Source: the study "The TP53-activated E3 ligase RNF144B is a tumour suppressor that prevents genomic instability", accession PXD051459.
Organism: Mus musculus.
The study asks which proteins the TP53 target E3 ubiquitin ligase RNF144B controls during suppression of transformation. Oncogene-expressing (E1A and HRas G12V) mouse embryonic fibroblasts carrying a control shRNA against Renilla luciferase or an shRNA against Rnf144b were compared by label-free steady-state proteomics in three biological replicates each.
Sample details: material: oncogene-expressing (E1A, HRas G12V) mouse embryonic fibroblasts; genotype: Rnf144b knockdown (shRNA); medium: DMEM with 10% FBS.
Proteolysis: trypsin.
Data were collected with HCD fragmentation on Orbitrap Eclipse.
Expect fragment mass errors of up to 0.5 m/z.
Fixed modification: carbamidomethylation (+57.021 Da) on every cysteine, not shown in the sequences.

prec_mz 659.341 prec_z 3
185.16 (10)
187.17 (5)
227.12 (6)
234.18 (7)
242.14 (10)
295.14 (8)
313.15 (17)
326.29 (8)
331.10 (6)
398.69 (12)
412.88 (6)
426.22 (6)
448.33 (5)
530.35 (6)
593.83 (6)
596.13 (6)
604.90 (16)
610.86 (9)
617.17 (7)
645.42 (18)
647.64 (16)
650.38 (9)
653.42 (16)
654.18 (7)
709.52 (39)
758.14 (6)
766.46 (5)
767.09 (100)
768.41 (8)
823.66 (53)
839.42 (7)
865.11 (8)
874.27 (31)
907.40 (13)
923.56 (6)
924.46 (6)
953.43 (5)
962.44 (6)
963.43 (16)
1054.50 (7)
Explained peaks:
234.18  y2 +SK
645.42  y12++
709.52  y14++ +GA
767.09  y15++ +D
823.66  y16++ +I
874.27  y17++ +T
924.46  y18++ +T
331.10  b4
530.35  y5-NH3
865.11  y17-H2O++
313.15  b4-H2O
426.22  b5-H2O
653.42  precursor-H2O+++
Assignment: GATTIDGAGFGIDRPAELSK
Match probability: 90%
Other possibilities: none found
Formula: C85H138N24O30 | Calculated mass: 1975.0011 Da | Backbone bonds with an ion: 7 of 19 | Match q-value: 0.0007 | Protein match: SURP and G-patch domain-containing protein 1 (Sugp1, Q8CH02) | Protein positions: 593-612 | Measured neutral mass: 1975.001 Da